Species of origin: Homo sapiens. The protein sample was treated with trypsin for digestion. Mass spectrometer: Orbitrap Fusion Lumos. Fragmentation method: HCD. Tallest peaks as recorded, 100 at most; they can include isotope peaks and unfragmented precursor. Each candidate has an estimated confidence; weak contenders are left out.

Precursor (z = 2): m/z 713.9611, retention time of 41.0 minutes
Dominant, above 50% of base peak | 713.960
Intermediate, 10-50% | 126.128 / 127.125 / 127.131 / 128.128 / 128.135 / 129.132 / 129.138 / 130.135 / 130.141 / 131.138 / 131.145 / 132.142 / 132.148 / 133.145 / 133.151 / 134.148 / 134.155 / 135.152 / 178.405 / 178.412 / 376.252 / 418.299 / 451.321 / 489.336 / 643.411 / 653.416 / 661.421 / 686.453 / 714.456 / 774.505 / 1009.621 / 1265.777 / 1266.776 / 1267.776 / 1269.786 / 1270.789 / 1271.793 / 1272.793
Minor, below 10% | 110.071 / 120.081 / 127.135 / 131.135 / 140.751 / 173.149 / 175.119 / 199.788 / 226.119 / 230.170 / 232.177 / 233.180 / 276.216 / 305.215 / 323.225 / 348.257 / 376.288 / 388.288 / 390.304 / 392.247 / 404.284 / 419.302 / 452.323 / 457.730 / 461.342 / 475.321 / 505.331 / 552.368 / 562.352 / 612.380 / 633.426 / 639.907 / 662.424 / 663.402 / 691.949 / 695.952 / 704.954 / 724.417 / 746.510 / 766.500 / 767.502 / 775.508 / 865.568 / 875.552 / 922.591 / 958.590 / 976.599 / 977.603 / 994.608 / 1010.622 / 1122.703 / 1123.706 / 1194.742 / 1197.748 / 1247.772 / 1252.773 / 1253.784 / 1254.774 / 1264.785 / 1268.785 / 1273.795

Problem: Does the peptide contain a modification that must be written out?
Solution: Yep: a TMTpro tag on the N-terminus and a TMTpro tag on K8.

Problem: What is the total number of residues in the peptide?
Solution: 8 residues long.

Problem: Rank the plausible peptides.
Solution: [+304.2071]-LSGVITTK[+304.2071] (prob. 0.99)

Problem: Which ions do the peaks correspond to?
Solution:
* 451.321 = y1
* 552.368 = y2
* 653.416 = y3
* 766.500 = y4
* 865.568 = y5
* 922.591 = y6
* 1009.621 = y7
* 418.299 = b1
* 505.331 = b2
* 562.352 = b3
* 661.421 = b4
* 774.505 = b5
* 875.552 = b6
* 976.599 = b7
* 643.411 = b4-H2O
* 958.590 = b7-H2O
* 390.304 = a1
* 633.426 = a4
* 746.510 = a5
* 704.954 = precursor-H2O 2+
* 713.960 = precursor 2+
* 305.215 = cleaved tag
* 126.128 = reporter ion
* 127.125 = reporter ion
* 127.131 = reporter ion
* 127.135 = reporter ion
* 128.128 = reporter ion
* 128.135 = reporter ion
* 129.132 = reporter ion
* 129.138 = reporter ion
* 130.135 = reporter ion
* 130.141 = reporter ion
* 131.135 = reporter ion
* 131.138 = reporter ion
* 131.145 = reporter ion
* 132.142 = reporter ion
* 132.148 = reporter ion
* 133.145 = reporter ion
* 133.151 = reporter ion
* 134.148 = reporter ion
* 134.155 = reporter ion
* 135.152 = reporter ion
* 419.302 = b1 13C
* 452.323 = y1 13C
* 662.424 = b4 13C
* 714.456 = precursor 2+ 13C
* 767.502 = y4 13C
* 775.508 = b5 13C
* 977.603 = b7 13C
* 1010.622 = y7 13C

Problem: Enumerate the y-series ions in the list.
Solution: y1, y2, y3, y4, y5, y6 and y7.

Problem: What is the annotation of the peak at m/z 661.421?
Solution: At m/z 661.421: b4, corresponding to the first 4 residues (LSGV), charge 1+.

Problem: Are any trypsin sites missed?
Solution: Missed cleavages: none.